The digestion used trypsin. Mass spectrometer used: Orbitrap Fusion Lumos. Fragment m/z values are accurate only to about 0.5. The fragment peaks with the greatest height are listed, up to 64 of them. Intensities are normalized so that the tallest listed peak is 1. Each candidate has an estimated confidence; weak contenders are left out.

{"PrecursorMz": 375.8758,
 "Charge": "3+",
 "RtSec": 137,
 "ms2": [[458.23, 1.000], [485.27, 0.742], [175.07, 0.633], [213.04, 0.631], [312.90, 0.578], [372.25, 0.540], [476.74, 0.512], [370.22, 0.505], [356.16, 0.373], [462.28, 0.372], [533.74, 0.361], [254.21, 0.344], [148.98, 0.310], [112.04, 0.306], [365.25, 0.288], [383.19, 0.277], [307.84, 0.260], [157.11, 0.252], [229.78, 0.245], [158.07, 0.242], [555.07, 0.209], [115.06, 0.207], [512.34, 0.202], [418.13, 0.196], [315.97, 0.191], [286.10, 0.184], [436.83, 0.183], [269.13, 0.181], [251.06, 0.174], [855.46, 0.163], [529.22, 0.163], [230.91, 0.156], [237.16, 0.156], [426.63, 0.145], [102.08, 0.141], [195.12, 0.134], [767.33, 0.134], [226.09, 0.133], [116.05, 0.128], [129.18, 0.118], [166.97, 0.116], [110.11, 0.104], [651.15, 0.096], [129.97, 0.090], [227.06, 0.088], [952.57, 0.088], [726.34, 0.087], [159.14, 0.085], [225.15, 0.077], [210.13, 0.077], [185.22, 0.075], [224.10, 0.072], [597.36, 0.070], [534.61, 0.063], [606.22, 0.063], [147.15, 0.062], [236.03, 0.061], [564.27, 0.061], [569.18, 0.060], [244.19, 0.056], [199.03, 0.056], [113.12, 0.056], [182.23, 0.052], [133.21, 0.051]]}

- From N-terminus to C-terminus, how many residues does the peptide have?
  Its length is 9 residues.

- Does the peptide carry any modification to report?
  No modifications to list.

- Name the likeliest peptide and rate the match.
  RPEERPSVR
Posterior probability: 99%
Other candidates: none

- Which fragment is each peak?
  458.23 = y4; 485.27 = y8++; 175.07 = y1; 372.25 = y6++; 476.74 = b8++; 370.22 = p-H2O+++; 254.21 = b2; 365.25 = b3-H2O; 383.19 = b3 or b6++; 307.84 = y5++; 157.11 = y1-H2O; 229.78 = y4++; 512.34 = b4; 436.83 = y7++; 855.46 = y7-NH3; 237.16 = b2-NH3; 426.63 = b7++; 226.09 = a2; 129.18 = a1; 726.34 = y6-NH3; 597.36 = y5-NH3

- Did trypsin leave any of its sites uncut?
  None.